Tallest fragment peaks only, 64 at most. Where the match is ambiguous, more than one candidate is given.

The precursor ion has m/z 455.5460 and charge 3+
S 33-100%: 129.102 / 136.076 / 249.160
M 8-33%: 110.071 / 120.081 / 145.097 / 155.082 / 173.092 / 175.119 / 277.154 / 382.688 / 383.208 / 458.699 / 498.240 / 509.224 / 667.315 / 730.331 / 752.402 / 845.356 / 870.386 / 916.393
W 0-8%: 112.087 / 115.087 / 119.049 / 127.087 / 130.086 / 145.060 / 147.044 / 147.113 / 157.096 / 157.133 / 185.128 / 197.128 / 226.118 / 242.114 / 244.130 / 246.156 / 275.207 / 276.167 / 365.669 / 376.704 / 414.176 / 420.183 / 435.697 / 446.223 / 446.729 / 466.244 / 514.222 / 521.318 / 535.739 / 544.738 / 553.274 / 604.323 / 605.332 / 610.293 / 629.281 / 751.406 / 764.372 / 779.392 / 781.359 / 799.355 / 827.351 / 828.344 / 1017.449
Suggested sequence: YLATAS[+27.9949]TMDHAR
Chance of being right: 0.90
Molecular formula: C57H89N17O20S; Error: -2.1 ppm; Bond coverage: 9 of 11; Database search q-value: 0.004; Neutral mass: 1363.616 Da; Order not shown by the fragments: Y1-L2, D9-H10
Peak assignments: 136.076 -> Y immonium, 249.160 -> a2, 145.097 -> internal AT-CO, 845.356 -> y7, 916.393 -> y8, 173.092 -> internal AT, 110.071 -> H immonium, 155.082 -> internal AT-H2O, 175.119 -> y1, 730.331 -> y6, 498.240 -> y4, 277.154 -> b2, 458.699 -> y8^2, 509.224 -> y9^2, 629.281 -> y5, 226.118 -> internal ATA-H2O, 414.176 -> y7-H2O^2, 1017.449 -> y9, 827.351 -> y7-H2O, 157.133 -> internal LA-CO, 544.738 -> y10^2, 185.128 -> internal LA, 246.156 -> y2, 365.669 -> y6^2, 112.087 -> R-NH3 immonium, 244.130 -> internal ATA, 535.739 -> y10-H2O^2

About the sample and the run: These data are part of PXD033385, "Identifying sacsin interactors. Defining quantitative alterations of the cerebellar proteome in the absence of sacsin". Organisms in this study: Homo sapiens and Mus musculus. The digesting enzyme was trypsin. The fragments were produced by HCD.